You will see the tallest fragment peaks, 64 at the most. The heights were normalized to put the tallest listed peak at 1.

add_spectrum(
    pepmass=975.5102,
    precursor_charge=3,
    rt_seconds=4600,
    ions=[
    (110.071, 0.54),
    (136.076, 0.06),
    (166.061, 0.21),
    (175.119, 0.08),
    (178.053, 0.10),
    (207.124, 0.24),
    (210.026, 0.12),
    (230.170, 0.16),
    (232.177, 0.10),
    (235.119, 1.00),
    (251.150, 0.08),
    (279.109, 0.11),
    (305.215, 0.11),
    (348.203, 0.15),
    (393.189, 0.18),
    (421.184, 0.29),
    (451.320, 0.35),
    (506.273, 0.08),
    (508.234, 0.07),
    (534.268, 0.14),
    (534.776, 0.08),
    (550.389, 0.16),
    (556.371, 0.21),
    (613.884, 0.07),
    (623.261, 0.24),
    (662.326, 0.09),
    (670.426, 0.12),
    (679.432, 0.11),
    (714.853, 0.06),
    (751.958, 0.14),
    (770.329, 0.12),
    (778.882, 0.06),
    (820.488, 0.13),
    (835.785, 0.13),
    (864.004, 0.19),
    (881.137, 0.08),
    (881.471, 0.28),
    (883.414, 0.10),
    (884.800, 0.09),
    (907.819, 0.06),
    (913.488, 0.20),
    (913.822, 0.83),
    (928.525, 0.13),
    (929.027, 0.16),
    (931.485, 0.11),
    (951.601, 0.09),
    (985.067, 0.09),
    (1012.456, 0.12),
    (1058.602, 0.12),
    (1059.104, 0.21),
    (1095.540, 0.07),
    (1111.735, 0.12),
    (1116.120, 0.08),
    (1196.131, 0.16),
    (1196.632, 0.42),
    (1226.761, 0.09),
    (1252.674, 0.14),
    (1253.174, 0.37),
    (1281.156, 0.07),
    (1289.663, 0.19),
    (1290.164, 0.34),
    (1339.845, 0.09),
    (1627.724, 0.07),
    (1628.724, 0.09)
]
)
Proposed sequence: ADPHLC(+57.02)DFLESHYLDK(+304.21)EVK(+304.21) [0.99]
Elemental formula: C119[13C]14H204N28[15N]4O39S
Error: +1.8 ppm
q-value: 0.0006
Residues whose order the peaks leave open: A1-D2
Identified fragments:
  451.320 y1 +K(+304.21)
  550.389 y2 +V
  679.432 y3 +E
  1111.735 y4 +K(+304.21)
  556.371 y4++
  1226.761 y5 +D
  613.884 y5++
  1339.845 y6 +L
  670.426 y6++
  751.958 y7++ +Y
  820.488 y8++ +H
  864.004 y9++ +S
  928.525 y10++ +E
  985.067 y11++ +L
  1058.602 y12++ +F
  1116.120 y13++ +D
  1196.131 y14++ +C(+57.02)
  1252.674 y15++ +L
  881.137 y16+++ +H
  913.488 y17+++ +P
  421.184 b4
  534.268 b5 +L
  393.189 a4
  506.273 a5
  348.203 internal PHL
  508.234 internal PHLC(+57.02)
  623.261 internal PHLC(+57.02)D
  770.329 internal PHLC(+57.02)DF
  110.071 imm(H)
  136.076 imm(Y)
  305.215 whole tag
  929.027 y10++ 13C
  1059.104 y12++ 13C
  1196.632 y14++ 13C
  1253.174 y15++ 13C

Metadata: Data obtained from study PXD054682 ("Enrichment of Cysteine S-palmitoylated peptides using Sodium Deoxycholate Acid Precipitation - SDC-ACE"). Organisms in this study: Acyrthosiphon pisum and Mus musculus. The sample: material: tissue membrane protein fraction (pooled TMT mix of six tissues); tmt channels: kidney, heart, brain, liver, brown adipose tissue, white adipose tissue (2 replicates each), tissue mixture; extract: SDC-ACE enriched de-palmitoylated peptides; method: TMTpro labelling, high pH RP fractionation, Orbitrap Exploris 480, HCD; fraction: high pH fraction 04. Proteolysis: trypsin. Fragmentation was carried out by HCD.